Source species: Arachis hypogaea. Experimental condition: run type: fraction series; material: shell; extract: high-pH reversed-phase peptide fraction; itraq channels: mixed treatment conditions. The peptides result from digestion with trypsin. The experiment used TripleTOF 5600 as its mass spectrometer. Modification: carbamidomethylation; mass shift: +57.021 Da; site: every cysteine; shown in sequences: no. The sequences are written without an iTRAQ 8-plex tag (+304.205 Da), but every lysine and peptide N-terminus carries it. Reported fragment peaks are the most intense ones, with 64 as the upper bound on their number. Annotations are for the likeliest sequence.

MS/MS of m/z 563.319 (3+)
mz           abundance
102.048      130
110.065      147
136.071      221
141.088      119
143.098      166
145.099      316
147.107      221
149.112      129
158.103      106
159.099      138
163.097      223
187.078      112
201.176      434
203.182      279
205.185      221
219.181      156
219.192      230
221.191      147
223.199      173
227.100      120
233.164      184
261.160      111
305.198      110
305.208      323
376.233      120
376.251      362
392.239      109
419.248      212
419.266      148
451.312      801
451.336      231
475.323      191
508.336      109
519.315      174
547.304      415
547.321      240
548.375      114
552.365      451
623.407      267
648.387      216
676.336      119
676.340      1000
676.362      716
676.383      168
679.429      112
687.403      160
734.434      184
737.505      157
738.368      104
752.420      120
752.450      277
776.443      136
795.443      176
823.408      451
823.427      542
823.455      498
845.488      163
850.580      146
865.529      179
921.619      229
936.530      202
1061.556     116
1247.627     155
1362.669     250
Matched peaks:
* 419.248 = b1
* 451.312 = y1
* 519.315 = a2
* 547.321 = b2
* 552.365 = y2
* 623.407 = y3
* 676.362 = b3
* 734.434 = y4-H2O
* 752.450 = y4
* 823.427 = b4
* 865.529 = y5
Proposed peptide: NQEFIEATK - near certain, 99%
PTMs: only the fixed ones; Calculated monoisotopic mass: 1686.9402 Da; Explained intensity: 27%; Observed mass: 1686.935 Da; Residues whose order the peaks leave open: none